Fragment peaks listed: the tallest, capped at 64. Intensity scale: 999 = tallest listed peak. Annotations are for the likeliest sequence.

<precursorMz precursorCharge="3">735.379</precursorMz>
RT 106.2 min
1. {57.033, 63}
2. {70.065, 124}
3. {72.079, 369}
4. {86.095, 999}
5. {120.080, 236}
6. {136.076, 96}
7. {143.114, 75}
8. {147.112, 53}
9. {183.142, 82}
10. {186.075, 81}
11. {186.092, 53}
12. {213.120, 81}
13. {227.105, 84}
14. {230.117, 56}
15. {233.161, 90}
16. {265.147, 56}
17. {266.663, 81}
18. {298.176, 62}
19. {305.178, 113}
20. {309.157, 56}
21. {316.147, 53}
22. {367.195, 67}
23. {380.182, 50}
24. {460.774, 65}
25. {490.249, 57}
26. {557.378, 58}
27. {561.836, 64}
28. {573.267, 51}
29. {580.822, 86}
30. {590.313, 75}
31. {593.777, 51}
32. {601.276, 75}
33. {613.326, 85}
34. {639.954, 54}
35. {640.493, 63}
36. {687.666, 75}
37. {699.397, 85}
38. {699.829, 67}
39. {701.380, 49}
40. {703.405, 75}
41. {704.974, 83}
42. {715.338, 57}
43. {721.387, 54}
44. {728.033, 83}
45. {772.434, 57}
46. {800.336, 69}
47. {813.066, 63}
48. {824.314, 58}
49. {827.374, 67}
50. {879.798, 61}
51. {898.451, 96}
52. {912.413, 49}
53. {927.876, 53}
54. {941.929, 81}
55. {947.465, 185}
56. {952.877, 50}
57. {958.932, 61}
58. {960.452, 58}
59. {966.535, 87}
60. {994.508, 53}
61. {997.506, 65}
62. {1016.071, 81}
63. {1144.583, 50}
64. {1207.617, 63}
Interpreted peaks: imm. P at 70.065, imm. V at 72.079, imm. L/I at 86.095, imm. F at 120.080, y1 at 147.112, LSP internal at 298.176, y3 at 305.178, DLS internal at 316.147, y6 at 590.313, b6 at 601.276, y13-H2O++ at 701.380, y7 at 703.405, b9 at 898.451, y9 at 947.465, b10 at 997.506, b11 at 1144.583, y11 at 1207.617
Best match: VADDLSPSIVFIDEIDAVGTK
Chance of being right: 90%
Next best: none
Share of listed intensity explained: 46% | Bond coverage: 9 of 20 | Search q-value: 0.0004 | Order not shown by the fragments: V1-S6, P7-I9, D13-E14, D16-V18, G19-T20

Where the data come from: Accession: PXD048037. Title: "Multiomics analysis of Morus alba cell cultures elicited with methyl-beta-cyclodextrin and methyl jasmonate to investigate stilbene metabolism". Material from Morus alba was analysed. Sample details: material: suspension culture cells; extract: total protein, phenol extraction, tryptic digest. The proteins underwent trypsin digestion. Fragment spectra were generated by CID and measured on 6550 iFunnel Q-TOF LC/MS.